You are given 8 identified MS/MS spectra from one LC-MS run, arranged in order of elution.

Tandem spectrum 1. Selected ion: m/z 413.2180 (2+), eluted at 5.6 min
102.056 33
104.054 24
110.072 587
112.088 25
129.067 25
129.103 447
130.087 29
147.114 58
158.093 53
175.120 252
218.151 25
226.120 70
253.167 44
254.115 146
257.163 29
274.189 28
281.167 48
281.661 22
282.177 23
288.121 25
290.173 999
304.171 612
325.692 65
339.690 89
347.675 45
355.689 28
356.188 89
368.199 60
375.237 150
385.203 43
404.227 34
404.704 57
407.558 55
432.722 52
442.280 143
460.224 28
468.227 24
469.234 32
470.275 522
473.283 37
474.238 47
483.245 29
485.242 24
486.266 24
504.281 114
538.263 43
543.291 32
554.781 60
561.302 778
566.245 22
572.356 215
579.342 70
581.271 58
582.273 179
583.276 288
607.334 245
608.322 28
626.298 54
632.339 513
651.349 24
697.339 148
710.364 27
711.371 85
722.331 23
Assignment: KAYNMAK
How sure: 90%
PTMs: none
Matched intensity: 11%
Marked peaks: 147.11: y1 +K, 218.15: y2 +A, 626.30: y5 +YNM, 697.34: y6 +A, 129.10: y1-18, 130.09: y1-17, 460.22: b4-17, 404.70: parent-17(2+), 104.05: imm. M

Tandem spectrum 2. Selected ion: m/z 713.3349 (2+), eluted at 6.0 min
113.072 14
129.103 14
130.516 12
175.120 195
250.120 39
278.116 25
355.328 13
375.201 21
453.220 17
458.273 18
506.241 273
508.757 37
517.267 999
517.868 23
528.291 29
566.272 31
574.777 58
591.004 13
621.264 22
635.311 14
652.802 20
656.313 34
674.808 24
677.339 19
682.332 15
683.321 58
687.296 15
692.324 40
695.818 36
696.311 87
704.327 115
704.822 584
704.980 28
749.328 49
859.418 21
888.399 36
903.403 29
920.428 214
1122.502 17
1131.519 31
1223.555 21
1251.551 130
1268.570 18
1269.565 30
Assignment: NYDKRQDMAER
How sure: 99%
PTMs: none
Matched intensity: 86%
Protein's organism: Acididesulfobacillus acetoxydans
Marked peaks: 175.12: y1 +R, 375.20: y3 +AE, 506.24: y4 +M, 621.26: y5 +D, 749.33: y6 +Q, 453.22: y7(2+) +R, 517.27: y8(2+) +K, 574.78: y9(2+) +D, 656.31: y10(2+) +Y, 278.12: b2 +NY, 677.34: b5 +DKR, 920.43: b7 +QD, 1122.50: b9 +MA, 1251.55: b10 +E, 888.40: y7-17, 508.76: y8-17(2+), 1131.52: y9-17, 566.27: y9-17(2+), 903.40: b7-17, 250.12: a2, 1223.56: a10, 704.33: parent-18(2+), 704.82: parent-17(2+), 528.29: internal-DKRQ

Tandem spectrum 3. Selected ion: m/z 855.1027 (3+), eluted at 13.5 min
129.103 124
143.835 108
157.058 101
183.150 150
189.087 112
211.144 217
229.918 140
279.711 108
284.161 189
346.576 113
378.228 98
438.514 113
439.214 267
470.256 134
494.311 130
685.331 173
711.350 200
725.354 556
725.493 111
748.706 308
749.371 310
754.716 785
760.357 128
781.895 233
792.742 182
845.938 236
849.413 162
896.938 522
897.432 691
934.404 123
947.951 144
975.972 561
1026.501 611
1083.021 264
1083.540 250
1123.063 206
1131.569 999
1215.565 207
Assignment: TSLPLTGTPYSRGQKSEAGGQNEGK
How sure: 90%
PTMs: none
Matched intensity: 55%
Protein's organism: Acididesulfobacillus acetoxydans
Marked peaks: 760.36: y8, 896.94: y17(2+), 975.97: y19(2+) +GT, 1026.50: y20(2+) +T, 1083.02: y21(2+) +L, 1131.57: y22(2+) +P, 754.72: y22(3+), 189.09: b2 +TS, 129.10: y1-18, 1215.57: y12-17, 1123.06: y22-17(2+), 284.16: b3-18, 849.41: parent-17(3+), 897.43: y17(2+)+i

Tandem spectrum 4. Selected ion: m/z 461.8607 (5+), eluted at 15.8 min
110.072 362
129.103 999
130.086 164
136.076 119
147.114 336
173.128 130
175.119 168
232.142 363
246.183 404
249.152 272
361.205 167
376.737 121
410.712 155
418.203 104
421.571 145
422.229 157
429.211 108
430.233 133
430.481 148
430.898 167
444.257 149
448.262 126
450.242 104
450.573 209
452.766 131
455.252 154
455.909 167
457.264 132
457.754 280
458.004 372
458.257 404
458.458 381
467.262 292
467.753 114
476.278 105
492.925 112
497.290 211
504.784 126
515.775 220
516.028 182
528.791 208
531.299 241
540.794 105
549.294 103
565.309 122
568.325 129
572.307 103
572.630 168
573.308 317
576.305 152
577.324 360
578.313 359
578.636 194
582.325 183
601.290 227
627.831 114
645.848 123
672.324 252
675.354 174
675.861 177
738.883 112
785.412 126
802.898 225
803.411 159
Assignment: EVRDTSLRVPHGEAGKIVDVK
How sure: 99%
PTMs: none
Matched intensity: 40%
Protein's organism: Acididesulfobacillus acetoxydans
Marked peaks: 147.11: y1 +K, 246.18: y2 +V, 361.21: y3 +D, 601.29: b5, 528.79: b9(2+), 577.32: b10(2+) +P, 645.85: b11(2+) +H, 430.90: b11(3+), 738.88: b13(2+) +GE, 492.93: b13(3+), 802.90: b15(2+) +AG, 578.31: b16(3+) +K, 129.10: y1-18, 130.09: y1-17, 568.33: b10-18(2+), 458.26: parent-18(5+), 458.46: parent-17(5+), 110.07: imm. H

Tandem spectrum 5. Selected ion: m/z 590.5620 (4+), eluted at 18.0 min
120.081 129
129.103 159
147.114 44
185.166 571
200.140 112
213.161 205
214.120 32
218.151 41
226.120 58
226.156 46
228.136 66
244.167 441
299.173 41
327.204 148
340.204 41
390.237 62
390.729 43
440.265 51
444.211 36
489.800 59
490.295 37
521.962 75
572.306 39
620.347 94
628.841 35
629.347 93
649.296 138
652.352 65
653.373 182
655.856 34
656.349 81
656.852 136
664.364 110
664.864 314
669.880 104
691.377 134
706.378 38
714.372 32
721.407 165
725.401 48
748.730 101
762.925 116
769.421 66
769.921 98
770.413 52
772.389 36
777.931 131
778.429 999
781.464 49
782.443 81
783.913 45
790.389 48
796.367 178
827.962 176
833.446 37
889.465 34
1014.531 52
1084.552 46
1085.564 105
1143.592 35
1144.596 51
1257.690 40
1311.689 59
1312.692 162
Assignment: TRFDEFPQVSDQKKPGNLPR
How sure: 90%
PTMs: none
Matched intensity: 16%
Protein's organism: Acididesulfobacillus acetoxydans
Marked peaks: 653.37: y6, 781.46: y7 +K, 620.35: y11(2+), 669.88: y12(2+) +V, 782.44: y14(2+) +PQ, 521.96: y14(3+), 649.30: b5, 796.37: b6 +F, 725.40: y13-17(2+), 1084.55: b19-17(2+), 120.08: imm. F

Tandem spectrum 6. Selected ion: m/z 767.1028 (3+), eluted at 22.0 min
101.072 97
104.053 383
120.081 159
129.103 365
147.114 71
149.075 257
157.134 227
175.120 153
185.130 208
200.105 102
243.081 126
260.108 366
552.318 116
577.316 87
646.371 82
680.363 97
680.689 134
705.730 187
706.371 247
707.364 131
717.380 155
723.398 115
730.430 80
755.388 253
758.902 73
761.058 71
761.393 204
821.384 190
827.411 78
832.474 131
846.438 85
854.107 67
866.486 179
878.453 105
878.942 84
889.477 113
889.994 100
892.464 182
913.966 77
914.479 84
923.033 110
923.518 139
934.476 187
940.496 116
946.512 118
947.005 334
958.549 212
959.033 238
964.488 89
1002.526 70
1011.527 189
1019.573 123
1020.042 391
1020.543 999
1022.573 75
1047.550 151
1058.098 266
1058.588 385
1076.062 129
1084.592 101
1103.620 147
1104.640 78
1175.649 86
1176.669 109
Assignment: AIAQAIEQKDKPYLQDLAKR
How sure: 90%
PTMs: none
Matched intensity: 20%
Protein's organism: Acididesulfobacillus acetoxydans
Marked peaks: 175.12: y1 +R, 730.43: y6, 1103.62: y9 +PYL, 552.32: y9(2+), 866.49: y14(2+), 923.03: y15(2+) +I, 958.55: y16(2+) +A, 1022.57: y17(2+) +Q, 1058.10: y18(2+) +A, 705.73: y18(3+), 185.13: b2 +AI, 680.36: b7-17, 157.13: a2, 101.07: imm. Q

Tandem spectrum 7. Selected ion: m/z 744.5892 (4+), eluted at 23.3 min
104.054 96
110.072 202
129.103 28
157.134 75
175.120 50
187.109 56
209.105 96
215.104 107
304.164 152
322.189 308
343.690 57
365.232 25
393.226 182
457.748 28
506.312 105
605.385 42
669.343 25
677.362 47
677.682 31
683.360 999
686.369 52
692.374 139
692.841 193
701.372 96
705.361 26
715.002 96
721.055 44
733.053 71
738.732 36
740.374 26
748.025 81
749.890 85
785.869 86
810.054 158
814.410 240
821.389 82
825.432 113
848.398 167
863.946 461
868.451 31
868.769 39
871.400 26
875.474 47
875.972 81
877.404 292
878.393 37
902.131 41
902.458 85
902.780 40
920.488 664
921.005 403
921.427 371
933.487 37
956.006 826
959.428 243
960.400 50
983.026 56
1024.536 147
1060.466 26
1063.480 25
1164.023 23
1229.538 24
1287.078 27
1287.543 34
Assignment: VDMSDWVSREEAGEPARPAAGSGSGGDER
How sure: 90%
PTMs: none
Matched intensity: 22%
Protein's organism: Acididesulfobacillus acetoxydans
Marked peaks: 175.12: y1 +R, 304.16: y2 +E, 1060.47: y12, 692.84: y15(2+) +PAR, 785.87: y17(2+) +GE, 821.39: y18(2+) +A, 715.00: y22(3+), 748.03: y23(3+) +V, 810.05: y24(3+) +W, 848.40: y25(3+) +D, 877.40: y26(3+) +S, 959.43: y28(3+) +DM, 215.10: b2 +VD, 1063.48: y22-17(2+), 187.11: a2, 104.05: imm. M
Likely co-fragmented peptide: AIHALVEDQVLEVEPGRNSR [z=3] - 322.19: b3, 393.23: b4, 506.31: b5, 605.39: b6, 686.37: y6

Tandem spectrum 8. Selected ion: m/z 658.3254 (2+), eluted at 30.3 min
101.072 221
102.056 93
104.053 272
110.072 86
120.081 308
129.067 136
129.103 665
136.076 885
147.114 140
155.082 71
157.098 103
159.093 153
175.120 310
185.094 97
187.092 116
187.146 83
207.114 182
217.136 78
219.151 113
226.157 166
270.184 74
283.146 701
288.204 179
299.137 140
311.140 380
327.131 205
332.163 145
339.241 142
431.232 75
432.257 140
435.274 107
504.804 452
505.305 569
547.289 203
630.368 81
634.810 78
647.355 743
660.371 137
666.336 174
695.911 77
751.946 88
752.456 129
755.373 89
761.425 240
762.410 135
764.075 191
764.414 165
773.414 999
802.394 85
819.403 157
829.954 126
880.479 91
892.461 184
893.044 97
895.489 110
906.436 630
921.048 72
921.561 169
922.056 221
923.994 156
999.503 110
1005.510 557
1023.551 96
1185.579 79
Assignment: YFVSGDPDLFR
How sure: 99%
PTMs: none
Matched intensity: 34%
Protein's organism: Acididesulfobacillus acetoxydans
Marked peaks: 175.12: y1 +R, 435.27: y3 +LF, 647.36: y5 +PD, 819.40: y7 +GD, 906.44: y8 +S, 1005.51: y9 +V, 311.14: b2 +YF, 283.15: a2, 120.08: imm. F, 136.08: imm. Y

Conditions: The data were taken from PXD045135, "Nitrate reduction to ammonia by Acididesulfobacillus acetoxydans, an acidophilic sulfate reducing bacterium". The sample was sourced from Acididesulfobacillus acetoxydans. Experimental condition: strain: DSM 29876; material: cells; medium: anoxic basal medium with glycerol and yeast extract; time: mid-exponential phase; treatment: sulfate as electron acceptor (20 mM sulfate). The digest was prepared with trypsin. MS instrument: Orbitrap Exploris 480 | fragmentation: HCD.